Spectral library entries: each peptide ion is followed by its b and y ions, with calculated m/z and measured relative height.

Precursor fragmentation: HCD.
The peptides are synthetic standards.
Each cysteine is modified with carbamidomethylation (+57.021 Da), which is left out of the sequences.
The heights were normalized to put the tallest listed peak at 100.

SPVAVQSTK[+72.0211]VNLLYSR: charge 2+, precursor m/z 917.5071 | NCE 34
[
175.12   27 "y1"
185.09   25 "b2"
262.15   9 "y2"
284.16   48 "b3"
355.20   79 "b4"
425.21   16 "y3"
454.27   28 "b5"
538.30   11 "y4"
582.32   5 "b6"
583.33   2 "y9++"
651.38   7 "y5"
669.36   3 "b7"
765.43   25 "y6"
770.40   1 "b8"
864.49   24 "y7"
873.99   1 "y15++"
970.52   3 "b9"
1064.61   23 "y8"
1165.66   31 "y9"
1183.63   1 "b11"
1252.69   82 "y10"
1380.75   100 "y11"
1479.82   50 "y12"
1550.85   36 "y13"
1649.92   9 "y14"
]

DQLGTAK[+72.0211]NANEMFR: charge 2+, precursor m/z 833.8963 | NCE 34
[
175.12   26 "y1"
244.09   100 "b2"
322.19   10 "y2"
357.18   11 "b3"
414.20   5 "b4"
453.23   16 "y3"
515.25   2 "b5"
541.26   3 "y8++"
582.27   9 "y4"
696.31   15 "y5"
767.35   26 "y6"
786.40   29 "b7"
881.39   61 "y7"
971.48   2 "b9"
1081.51   57 "y8"
1152.55   53 "y9"
1253.59   30 "y10"
1310.62   84 "y11"
1423.70   21 "y12"
]

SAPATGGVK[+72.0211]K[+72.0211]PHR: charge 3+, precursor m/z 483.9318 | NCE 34
[
156.59   1 "y2++"
159.08   15 "b2"
175.12   35 "y1"
205.12   10 "y3++"
256.13   2 "b3"
305.18   3 "y4++"
312.18   10 "y2"
327.17   4 "b4"
405.24   12 "y5++"
409.23   100 "y3"
454.77   4 "y6++"
511.79   19 "y8++"
562.31   24 "y9++"
597.83   13 "y10++"
609.35   43 "y4"
646.36   5 "y11++"
809.46   47 "y5"
908.53   6 "y6"
965.55   11 "y7"
1022.57   21 "y8"
1123.62   14 "y9"
1194.66   7 "y10"
]

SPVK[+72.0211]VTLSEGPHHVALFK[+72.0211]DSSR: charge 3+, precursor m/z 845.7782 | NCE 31
[
175.12   100 "y1"
185.09   30 "b2"
284.16   17 "b3"
349.18   17 "y3"
406.20   1 "y6++"
442.76   2 "b8++"
484.28   47 "b4"
583.34   20 "b5"
584.32   12 "b11++"
652.85   2 "b12++"
664.33   6 "y5"
684.39   4 "b6"
684.85   5 "y11++"
733.38   81 "y12++"
761.89   25 "y13++"
797.48   1 "b7"
806.43   2 "b15++"
826.41   4 "y14++"
869.93   16 "y15++"
884.51   2 "b8"
924.48   11 "y7"
926.47   4 "y16++"
976.99   61 "y17++"
995.52   28 "y8"
1026.53   73 "y18++"
1036.56   1 "b18++"
1094.58   21 "y9"
1126.59   12 "y19++"
1176.12   2 "y20++"
1231.64   4 "y10"
1465.75   3 "y12"
]